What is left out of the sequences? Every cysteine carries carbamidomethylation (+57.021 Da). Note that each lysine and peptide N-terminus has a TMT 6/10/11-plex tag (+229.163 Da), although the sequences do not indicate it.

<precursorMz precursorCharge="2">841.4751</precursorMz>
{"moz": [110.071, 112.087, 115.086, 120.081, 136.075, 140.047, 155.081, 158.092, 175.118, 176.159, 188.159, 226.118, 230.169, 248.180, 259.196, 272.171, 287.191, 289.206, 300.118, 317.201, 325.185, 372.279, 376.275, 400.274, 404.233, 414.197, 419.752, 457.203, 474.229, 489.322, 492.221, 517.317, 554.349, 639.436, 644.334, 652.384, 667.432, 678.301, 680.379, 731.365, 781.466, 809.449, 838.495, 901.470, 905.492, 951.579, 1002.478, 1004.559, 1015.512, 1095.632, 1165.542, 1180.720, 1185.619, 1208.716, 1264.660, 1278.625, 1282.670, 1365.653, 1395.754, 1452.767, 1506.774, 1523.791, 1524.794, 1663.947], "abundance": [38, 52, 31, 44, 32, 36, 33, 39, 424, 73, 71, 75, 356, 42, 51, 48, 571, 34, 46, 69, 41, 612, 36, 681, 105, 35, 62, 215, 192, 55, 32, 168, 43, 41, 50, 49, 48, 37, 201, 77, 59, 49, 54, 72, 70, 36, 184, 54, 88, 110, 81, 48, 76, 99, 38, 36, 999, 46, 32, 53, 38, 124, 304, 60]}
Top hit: GIPGLNGLSGIP[Oxidation]GER (confidence 0.70)
Observed mass: 1680.936 Da
Marked peaks:
| m/z | ion |
|---|---|
| 175.118 | y1 |
| 474.229 | y4 |
| 644.334 | y6 |
| 731.365 | y7 |
| 901.470 | y9 |
| 1015.512 | y10 |
| 1185.619 | y12 |
| 1282.670 | y13 |
| 1395.754 | y14 |
| 287.191 | b1 |
| 400.274 | b2 |
| 554.349 | b4 |
| 667.432 | b5 |
| 838.495 | b7 |
| 951.579 | b8 |
| 1095.632 | b10 |
| 1208.716 | b11 |
| 158.092 | y1-NH3 |
| 457.203 | y4-NH3 |
| 1264.660 | y13-H2O |
| 259.196 | a1 |
| 372.279 | a2 |
| 639.436 | a5 |
| 1180.720 | a11 |
| 155.081 | PG internal |
| 300.118 | P[Oxidation]GE internal |
| 112.087 | immonium R-NH3 |
| 230.169 | cleaved tag |

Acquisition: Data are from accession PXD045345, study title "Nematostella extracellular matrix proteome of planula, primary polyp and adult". The sample analysed here came from Nematostella vectensis. Recorded for this sample: material: decellularized mesoglea (extracellular matrix). Proteins were subjected to digestion with trypsin. Acquired on Q Exactive.